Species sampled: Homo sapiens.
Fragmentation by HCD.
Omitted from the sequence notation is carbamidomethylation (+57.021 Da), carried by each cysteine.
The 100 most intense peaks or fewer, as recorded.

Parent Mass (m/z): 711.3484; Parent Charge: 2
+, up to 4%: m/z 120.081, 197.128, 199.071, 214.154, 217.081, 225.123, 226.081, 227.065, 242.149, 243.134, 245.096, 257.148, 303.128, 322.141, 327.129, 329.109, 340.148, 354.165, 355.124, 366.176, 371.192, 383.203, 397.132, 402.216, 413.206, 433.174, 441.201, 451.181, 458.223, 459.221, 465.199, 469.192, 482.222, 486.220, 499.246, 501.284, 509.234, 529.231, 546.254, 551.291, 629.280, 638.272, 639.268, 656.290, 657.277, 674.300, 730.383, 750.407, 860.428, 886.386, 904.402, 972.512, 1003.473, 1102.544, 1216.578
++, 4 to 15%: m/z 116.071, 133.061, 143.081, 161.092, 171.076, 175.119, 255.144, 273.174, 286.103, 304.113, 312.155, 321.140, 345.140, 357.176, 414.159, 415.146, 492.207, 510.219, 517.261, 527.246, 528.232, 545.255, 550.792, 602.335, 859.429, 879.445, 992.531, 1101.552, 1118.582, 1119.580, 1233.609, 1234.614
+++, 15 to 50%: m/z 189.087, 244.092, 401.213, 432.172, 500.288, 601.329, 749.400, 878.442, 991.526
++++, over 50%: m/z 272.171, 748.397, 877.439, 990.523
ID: STDQLEFTVEPR
Reliability: 99%
Mods: none | Bond coverage: 9 of 11 | Protein match: Reticulon-2 (RTN2, O75298) | Measured neutral mass: 1420.682 Da | Residues the ladder does not order: S1-T2, T8-V9
Ions assigned: 175.119 is y1; 272.171 is y2; 401.213 is y3; 601.329 is y5; 748.397 is y6; 877.439 is y7; 990.523 is y8; 1118.582 is y9; 1233.609 is y10; 189.087 is b2; 304.113 is b3; 432.172 is b4; 545.255 is b5; 674.300 is b6; 255.144 is y2-NH3; 383.203 is y3-H2O; 730.383 is y6-H2O; 859.429 is y7-H2O; 972.512 is y8-H2O; 1101.552 is y9-NH3; 550.792 is y9-H2O^2; 1216.578 is y10-NH3; 171.076 is b2-H2O; 286.103 is b3-H2O; 414.159 is b4-H2O; 415.146 is b4-NH3; 527.246 is b5-H2O; 528.232 is b5-NH3; 656.290 is b6-H2O; 657.277 is b6-NH3; 904.402 is b8-H2O; 1003.473 is b9-H2O; 161.092 is a2; 517.261 is a5; 199.071 is internal TD-H2O; 214.154 is internal QL-CO; 217.081 is internal TD; 225.123 is internal LE-H2O; 242.149 is internal QL; 243.134 is internal LE; 244.092 is internal DQ; 327.129 is internal TDQ-H2O; 345.140 is internal TDQ; 357.176 is internal DQL; 371.192 is internal QLE; 458.223 is internal TDQL; 486.220 is internal DQLE; 120.081 is imm(F); 245.096 is internal DQ isotope; 273.174 is y2 isotope; 402.216 is y3 isotope; 433.174 is b4 isotope; 529.231 is b5-NH3 isotope; 546.254 is b5 isotope; 551.291 is y9-H2O^2 isotope; 602.335 is y5 isotope; 749.400 is y6 isotope; 750.407 is y6 2nd isotope; 860.428 is y7-H2O isotope; 878.442 is y7 isotope; 879.445 is y7 2nd isotope; 991.526 is y8 isotope; 992.531 is y8 2nd isotope; 1119.580 is y9 isotope; 1234.614 is y10 isotope